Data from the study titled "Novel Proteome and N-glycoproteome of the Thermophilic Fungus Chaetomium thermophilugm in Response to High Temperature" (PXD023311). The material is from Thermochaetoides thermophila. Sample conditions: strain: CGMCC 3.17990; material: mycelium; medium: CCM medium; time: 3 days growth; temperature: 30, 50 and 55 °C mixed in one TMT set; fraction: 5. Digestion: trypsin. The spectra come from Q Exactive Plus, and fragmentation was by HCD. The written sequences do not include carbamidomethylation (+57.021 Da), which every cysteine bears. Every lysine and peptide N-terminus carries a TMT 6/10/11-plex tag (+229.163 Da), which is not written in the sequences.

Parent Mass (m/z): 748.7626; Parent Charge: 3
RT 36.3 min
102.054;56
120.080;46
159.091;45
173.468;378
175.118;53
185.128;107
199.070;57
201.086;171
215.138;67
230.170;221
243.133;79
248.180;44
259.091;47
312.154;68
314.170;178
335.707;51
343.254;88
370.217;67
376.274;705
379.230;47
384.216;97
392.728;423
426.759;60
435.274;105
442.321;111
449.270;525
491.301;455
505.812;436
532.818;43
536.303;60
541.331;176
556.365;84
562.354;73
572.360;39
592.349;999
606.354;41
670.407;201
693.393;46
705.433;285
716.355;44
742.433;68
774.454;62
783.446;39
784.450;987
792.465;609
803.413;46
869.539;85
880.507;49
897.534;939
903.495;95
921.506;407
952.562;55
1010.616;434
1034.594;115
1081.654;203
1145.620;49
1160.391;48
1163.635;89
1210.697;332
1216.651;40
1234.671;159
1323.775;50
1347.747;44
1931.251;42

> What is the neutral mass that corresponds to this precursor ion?
2243.266 Da, found by subtracting 1.00728 from the m/z and multiplying the difference by 3.

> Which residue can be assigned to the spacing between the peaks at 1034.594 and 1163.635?
Observed 129.041, residue mass 129.043, matched to glutamate (E).

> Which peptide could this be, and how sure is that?
  LVNNNIIAELESLTDK | very high

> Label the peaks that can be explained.
592.35 y3, 784.45 b5, 897.53 b6, 376.27 y1, 792.47 y5, 491.30 y2, 1010.62 b7, 921.51 y6, 1210.70 b9, 705.43 y4, 230.17 cleaved tag, 1081.65 b8, 670.41 b4, 314.17 internal-IAE, 201.09 internal-AE, 1234.67 y9, 1034.59 y7, 442.32 b2, 185.13 internal-IA, 903.50 y6-H2O, 1163.64 y8, 343.25 b1, 869.54 a6, 556.37 b3, 243.13 internal-EL, 215.14 internal-LT, 774.45 y5-H2O, 102.05 E immonium, 1323.78 b10, 880.51 b6-NH3, 1145.62 y8-H2O, 1347.75 y10, 1216.65 y9-H2O

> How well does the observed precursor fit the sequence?
Compared with the calculated m/z (748.7666), the error amounts to -5.3 ppm.

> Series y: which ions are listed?
y1, y2, y3, y4, y5, y6, y7, y8, y9 and y10.

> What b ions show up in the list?
b1, b2, b3, b4, b5, b6, b7, b8, b9 and b10.